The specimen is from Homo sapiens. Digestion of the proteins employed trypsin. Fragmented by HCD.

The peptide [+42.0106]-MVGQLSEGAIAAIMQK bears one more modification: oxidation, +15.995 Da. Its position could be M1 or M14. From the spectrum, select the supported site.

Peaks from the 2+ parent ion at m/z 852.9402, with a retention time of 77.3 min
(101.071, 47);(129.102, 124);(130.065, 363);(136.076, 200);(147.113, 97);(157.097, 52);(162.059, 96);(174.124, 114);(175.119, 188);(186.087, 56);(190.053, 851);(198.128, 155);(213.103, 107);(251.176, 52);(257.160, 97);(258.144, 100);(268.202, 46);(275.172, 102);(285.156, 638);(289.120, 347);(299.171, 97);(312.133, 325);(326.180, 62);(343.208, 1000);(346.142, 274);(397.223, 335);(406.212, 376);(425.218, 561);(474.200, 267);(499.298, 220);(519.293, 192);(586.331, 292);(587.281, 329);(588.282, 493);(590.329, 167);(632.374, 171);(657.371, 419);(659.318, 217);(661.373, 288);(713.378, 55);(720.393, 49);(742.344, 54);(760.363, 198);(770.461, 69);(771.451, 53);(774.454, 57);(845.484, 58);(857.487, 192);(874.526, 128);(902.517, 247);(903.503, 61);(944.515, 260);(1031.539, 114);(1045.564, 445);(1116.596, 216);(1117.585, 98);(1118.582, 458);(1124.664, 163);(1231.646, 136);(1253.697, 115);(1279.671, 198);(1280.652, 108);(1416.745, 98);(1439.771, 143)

With the modification at M1, the peptide reads [+42.0106]-M[+15.9949]VGQLSEGAIAAIMQK. Placement on M1 fits b1 at 190.053, y3 at 406.212 and y11 at 1118.582; placement on M14 does not.

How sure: secure, 99%
Annotation: 101.071: immonium Q, 129.102: y1-H2O, 147.113: y1, 162.059: a1, 190.053: b1, 257.160: y2-H2O, 258.144: y2-NH3, 275.172: y2, 285.156: internal VGQ, 289.120: b2, 299.171: internal GQL, 346.142: b3, 406.212: y3, 474.200: b4, 519.293: y4, 587.281: b5, 590.329: y5, 661.373: y6, 774.454: y7, 845.484: y8, 902.517: y9, 1031.539: y10, 1118.582: y11, 1416.745: y14